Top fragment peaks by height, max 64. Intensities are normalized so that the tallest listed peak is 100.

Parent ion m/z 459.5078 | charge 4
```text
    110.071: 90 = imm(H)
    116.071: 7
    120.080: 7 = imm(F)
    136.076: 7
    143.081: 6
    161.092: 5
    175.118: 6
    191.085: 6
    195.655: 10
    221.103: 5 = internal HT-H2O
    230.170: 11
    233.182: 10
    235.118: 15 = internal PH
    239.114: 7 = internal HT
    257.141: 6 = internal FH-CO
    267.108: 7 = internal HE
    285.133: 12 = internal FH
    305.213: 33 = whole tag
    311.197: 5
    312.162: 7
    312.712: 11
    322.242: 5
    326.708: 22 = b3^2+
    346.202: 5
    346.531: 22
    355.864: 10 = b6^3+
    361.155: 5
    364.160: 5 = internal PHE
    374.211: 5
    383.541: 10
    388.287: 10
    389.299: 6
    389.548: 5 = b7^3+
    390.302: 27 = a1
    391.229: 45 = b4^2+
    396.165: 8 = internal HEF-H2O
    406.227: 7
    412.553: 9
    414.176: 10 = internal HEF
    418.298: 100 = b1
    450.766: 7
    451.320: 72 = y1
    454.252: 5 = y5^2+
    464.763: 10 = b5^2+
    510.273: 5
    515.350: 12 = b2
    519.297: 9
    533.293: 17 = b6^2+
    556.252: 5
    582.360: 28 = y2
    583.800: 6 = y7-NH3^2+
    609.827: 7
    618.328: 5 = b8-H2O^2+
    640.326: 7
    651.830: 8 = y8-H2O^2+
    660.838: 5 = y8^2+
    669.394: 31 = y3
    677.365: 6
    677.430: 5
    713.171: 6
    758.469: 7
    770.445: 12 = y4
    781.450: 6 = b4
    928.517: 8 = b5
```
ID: [+304.2071]-IPHEFHTSMK[+304.2071] [firm]
Precursor mass error: -1.9 ppm | Explained intensity: 73% | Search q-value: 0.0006 | Order not shown by the fragments: none

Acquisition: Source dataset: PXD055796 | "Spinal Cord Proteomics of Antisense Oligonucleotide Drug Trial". Source species: Homo sapiens. Recorded for this sample: run type: fraction series; material: spinal cord tissue; extract: high-pH reversed-phase peptide fraction; fraction: 06. Digestion protease: trypsin. Tandem mass spectra were obtained on Orbitrap Astral by means of HCD fragmentation.